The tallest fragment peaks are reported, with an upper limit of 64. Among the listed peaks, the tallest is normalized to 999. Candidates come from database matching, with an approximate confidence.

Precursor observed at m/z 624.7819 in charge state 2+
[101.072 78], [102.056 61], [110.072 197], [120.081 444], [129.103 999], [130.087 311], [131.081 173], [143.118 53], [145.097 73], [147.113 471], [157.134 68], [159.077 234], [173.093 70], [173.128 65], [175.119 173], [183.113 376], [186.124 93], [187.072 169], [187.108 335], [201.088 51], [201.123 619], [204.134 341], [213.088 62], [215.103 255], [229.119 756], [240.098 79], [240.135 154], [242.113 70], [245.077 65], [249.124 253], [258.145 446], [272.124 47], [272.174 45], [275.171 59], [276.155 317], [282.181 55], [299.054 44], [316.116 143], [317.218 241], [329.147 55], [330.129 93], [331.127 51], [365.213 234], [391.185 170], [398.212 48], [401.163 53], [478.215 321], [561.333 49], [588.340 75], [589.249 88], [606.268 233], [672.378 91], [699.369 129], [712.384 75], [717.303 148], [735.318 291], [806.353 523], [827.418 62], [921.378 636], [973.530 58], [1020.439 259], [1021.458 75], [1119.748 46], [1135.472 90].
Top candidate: LDVDAEQSDEK
Conf.: 0.99
Chemical formula: C50H81N13O24; Theoretical neutral mass: 1247.5517 Da; Share of listed intensity explained: 67%; Taxon: Neurospora crassa; Observed mass: 1247.549 Da; Order not shown by the fragments: none
What each peak is:
[101.072 78] [imm(Q)], [102.056 61] [imm(E)], [110.072 197] [?], [120.081 444] [?], [129.103 999] [y1-H2O], [130.087 311] [y1-NH3], [131.081 173] [?], [143.118 53] [?], [145.097 73] [?], [147.113 471] [y1], [157.134 68] [?], [159.077 234] [int. DA-CO], [173.093 70] [int. AE-CO], [173.128 65] [?], [175.119 173] [?], [183.113 376] [?], [186.124 93] [?], [187.072 169] [int. DA], [187.108 335] [int. DV-CO], [201.088 51] [int. AE], [201.123 619] [a2], [204.134 341] [?], [213.088 62] [?], [215.103 255] [int. DV], [229.119 756] [b2], [240.098 79] [?], [240.135 154] [?], [242.113 70] [?], [245.077 65] [int. DE], [249.124 253] [?], [258.145 446] [y2-H2O], [272.124 47] [?], [272.174 45] [?], [275.171 59] [?], [276.155 317] [y2], [282.181 55] [?], [299.054 44] [?], [316.116 143] [int. DAE], [317.218 241] [?], [329.147 55] [int. AEQ], [330.129 93] [int. DVD], [331.127 51] [int. QSD], [365.213 234] [?], [391.185 170] [y3], [398.212 48] [?], [401.163 53] [?], [478.215 321] [y4], [561.333 49] [?], [588.340 75] [?], [589.249 88] [y5-NH3], [606.268 233] [y5], [672.378 91] [?], [699.369 129] [?], [712.384 75] [?], [717.303 148] [y6-H2O], [735.318 291] [y6], [806.353 523] [y7], [827.418 62] [?], [921.378 636] [y8], [973.530 58] [?], [1020.439 259] [y9], [1021.458 75] [?], [1119.748 46] [?], [1135.472 90] [y10].

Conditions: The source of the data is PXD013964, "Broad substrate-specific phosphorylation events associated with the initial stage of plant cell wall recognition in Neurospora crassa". Sample: Neurospora crassa. Cleavage enzyme: trypsin. MS instrument: Q Exactive.